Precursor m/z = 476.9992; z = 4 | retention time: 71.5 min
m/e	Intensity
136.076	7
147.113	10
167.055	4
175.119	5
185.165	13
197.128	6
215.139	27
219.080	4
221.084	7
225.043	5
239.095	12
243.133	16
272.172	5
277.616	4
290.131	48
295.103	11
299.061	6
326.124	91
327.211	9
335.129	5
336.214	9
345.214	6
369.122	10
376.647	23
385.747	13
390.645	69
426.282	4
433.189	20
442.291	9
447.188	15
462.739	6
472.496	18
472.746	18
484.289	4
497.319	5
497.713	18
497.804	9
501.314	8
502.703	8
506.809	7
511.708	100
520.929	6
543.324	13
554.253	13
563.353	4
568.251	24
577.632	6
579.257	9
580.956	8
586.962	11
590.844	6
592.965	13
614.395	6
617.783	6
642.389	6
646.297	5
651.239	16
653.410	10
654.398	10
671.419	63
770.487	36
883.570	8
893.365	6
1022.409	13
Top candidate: GAVNVGDELEIVGIRPTK plus a calcium ion in place of two protons (+37.947 Da), site not determined [90%]
Source protein: Elongation factor Tu (tuf1, A1B002); Protein positions: 232-249
Annotated peaks: 147.113 (y_1), 327.211 (y_6-H2O^2+), 336.214 (y_6^2+), 345.214 (y_3), 385.747 (y_7^2+), 426.282 (int VGIR), 442.291 (y_8^2+), 472.496 (p-H2O^4+), 472.746 (p-NH3^4+), 484.289 (y_4-NH3), 497.804 (y_9-H2O^2+), 501.314 (y_4), 506.809 (y_9^2+), 563.353 (y_10^2+), 614.395 (y_5), 651.239 (b_7), 653.410 (y_6-H2O), 654.398 (y_6-NH3), 671.419 (y_6), 770.487 (y_7), 883.570 (y_8), 893.365 (b_9), 1022.409 (b_10)

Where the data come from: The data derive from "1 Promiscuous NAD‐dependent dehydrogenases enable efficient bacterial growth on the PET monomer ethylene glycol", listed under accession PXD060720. The analysed material came from Paracoccus denitrificans SD1. Conditions of this sample: material: cells. Enzyme used for proteolysis: trypsin. The fragmentation method was HCD, and the measurements were made on Orbitrap Exploris 480.